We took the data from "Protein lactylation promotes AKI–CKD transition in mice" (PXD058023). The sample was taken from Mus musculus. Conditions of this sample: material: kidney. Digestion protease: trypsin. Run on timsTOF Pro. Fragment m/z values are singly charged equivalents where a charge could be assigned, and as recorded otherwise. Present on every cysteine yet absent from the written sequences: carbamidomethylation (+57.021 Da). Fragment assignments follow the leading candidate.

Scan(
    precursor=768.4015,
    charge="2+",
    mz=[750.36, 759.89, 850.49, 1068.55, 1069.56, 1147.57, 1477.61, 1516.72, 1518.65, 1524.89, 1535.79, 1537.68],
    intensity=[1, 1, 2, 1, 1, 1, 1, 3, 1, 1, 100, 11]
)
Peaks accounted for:
- 1535.79: prec
- 1147.57: b_8
- 759.89: prec-NH3++
Ranking: {"RFEEK[+86.0368]LEELEK": "20%", "RFEEKLEELEK[+86.0368]": "5%", "something unlisted": "75%"}
Same sequence; the site is what is uncertain.